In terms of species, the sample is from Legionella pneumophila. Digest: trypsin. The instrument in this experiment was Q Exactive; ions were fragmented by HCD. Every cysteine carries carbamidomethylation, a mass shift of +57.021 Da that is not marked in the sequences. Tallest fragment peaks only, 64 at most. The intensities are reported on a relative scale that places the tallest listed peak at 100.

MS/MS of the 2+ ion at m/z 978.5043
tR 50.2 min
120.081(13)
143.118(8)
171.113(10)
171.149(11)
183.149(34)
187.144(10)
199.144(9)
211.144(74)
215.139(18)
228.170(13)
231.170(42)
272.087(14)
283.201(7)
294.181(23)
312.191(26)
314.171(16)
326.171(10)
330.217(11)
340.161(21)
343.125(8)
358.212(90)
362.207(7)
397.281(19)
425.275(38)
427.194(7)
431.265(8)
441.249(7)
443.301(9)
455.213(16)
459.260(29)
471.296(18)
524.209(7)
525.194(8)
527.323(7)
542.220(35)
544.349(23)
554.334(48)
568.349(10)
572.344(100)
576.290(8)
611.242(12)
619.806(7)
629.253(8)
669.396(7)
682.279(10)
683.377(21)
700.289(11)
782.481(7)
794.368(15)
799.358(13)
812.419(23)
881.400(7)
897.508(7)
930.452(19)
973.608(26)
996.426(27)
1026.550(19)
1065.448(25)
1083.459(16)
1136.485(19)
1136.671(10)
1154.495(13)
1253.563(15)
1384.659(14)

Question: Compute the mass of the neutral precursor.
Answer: 1954.994 Da, calculated as (m/z − 1.00728) × 2.

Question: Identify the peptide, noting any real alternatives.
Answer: ITPLFPLDEPNQSDSAVL (99%)

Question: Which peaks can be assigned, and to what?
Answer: 120.081: imm. F; 187.144: a2; 215.139: b2; 231.170: y2; 294.181: b3-H2O; 312.191: b3; 326.171: internal PLD; 340.161: internal PNQ; 358.212: internal PLF; 397.281: a4; 425.275: b4; 427.194: internal PNQS; 455.213: internal PLDE; 459.260: internal TPLF; 471.296: internal LFPL; 542.220: internal PNQSD; 544.349: a5; 554.334: b5-H2O; 568.349: internal PLFPL; 572.344: b5; 629.253: internal PNQSDS; 669.396: b6; 683.377: internal PLFPLD; 782.481: b7; 897.508: b8; 930.452: y9; 1026.550: b9; 1384.659: y13

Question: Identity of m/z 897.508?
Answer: The annotation at m/z 897.508 is b8, which stands for the first 8 residues (ITPLFPLD), charge 1+.

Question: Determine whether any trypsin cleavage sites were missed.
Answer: No.

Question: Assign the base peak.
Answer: m/z 572.344 corresponds to b5, i.e. the first 5 residues (ITPLF), charge 1+.

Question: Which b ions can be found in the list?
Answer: b2, b3, b4, b5, b6, b7, b8 and b9.